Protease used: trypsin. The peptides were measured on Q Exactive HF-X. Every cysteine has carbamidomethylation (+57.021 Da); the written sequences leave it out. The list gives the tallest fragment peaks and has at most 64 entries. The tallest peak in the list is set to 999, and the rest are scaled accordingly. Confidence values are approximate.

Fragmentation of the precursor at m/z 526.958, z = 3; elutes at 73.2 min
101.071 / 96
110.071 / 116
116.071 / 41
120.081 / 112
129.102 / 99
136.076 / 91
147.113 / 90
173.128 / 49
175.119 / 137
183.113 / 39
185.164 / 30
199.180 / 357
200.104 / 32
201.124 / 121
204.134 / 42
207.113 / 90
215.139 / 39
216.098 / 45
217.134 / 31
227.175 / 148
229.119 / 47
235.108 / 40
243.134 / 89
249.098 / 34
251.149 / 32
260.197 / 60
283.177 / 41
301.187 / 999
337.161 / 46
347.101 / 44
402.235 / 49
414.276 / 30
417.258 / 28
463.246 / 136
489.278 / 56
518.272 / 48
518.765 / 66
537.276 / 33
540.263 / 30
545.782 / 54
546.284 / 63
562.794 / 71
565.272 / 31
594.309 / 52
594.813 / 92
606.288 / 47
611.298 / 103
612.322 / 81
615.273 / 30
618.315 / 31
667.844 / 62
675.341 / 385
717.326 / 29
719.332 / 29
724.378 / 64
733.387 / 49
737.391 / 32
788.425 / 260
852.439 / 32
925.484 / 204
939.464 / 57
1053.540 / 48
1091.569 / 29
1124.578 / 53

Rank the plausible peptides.
ILEVAQHLGENTVR [confident]

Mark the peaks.
y1 +R 175.119, y4 +NTV 489.278, y5 +E 618.315, y6 +G 675.341, y7 +L 788.425, y8 +H 925.484, y8 2+ 463.246, y9 +Q 1053.540, y10 +A 1124.578, y10 2+ 562.794, y11 2+ +V 612.322, y13 2+ +LE 733.387, b2 +IL 227.175, y9-H2O 2+ 518.272, y9-NH3 2+ 518.765, y12-H2O 2+ 667.844, b11-NH3 2+ 594.309, a2 199.180, internal-TV-CO 173.128, internal-TV-H2O 183.113, internal-AQ 200.104, internal-TV 201.124, internal-LE-CO 215.139, internal-NT 216.098, internal-EV 229.119, internal-LE 243.134, internal-HL 251.149, internal-AQH 337.161, immonium Q 101.071, immonium H 110.071

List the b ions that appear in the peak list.
b2.